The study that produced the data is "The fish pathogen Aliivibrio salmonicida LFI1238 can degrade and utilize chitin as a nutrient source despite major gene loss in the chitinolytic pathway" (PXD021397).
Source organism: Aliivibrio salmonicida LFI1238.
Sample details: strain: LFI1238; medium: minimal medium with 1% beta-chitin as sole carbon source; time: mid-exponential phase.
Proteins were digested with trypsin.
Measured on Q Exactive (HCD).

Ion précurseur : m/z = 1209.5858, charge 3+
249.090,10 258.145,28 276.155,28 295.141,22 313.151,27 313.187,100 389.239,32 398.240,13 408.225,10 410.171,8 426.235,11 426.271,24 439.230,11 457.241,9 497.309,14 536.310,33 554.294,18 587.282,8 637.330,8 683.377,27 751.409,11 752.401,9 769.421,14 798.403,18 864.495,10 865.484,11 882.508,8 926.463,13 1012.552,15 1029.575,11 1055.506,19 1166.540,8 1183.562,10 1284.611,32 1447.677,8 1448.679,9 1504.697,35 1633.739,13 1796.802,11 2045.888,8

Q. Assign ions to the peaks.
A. 276.155 = y2 +EK; 389.239 = y3 +I; 536.310 = y4 +F; 683.377 = y5 +F; 798.403 = y6 +D; 926.463 = y7 +Q; 1055.506 = y8 +E; 1183.562 = y9 +Q; 1284.611 = y10 +T; 1447.677 = y11 +Y; 1504.697 = y12 +G; 1633.739 = y13 +E; 1796.802 = y14 +Y; 313.187 = b3 +NVV; 426.271 = b4 +I; 497.309 = b5 +A; 769.421 = b8 +GNT; 882.508 = b9 +L; 1029.575 = b10 +F; 258.145 = y2-H2O; 1166.540 = y9-NH3; 751.409 = b8-H2O; 752.401 = b8-NH3; 864.495 = b9-H2O; 865.484 = b9-NH3; 1012.552 = b10-NH3; 249.090 = internal TM(+15.99); 295.141 = internal PNT-H2O; 313.151 = internal PNT; 410.171 = internal DFF; 426.235 = internal PNTL; 457.241 = internal NTLQ; 554.294 = internal PNTLQ; 1448.679 = y11 M+1

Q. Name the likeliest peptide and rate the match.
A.
  NVVIAGNTLFPNTLQTM(+15.99)YEGYTQEQDFFIEK [very high]

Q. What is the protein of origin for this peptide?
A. Membrane protein, putative phage protein (VSAL_I1921, B6EGM6), residues 144 to 174.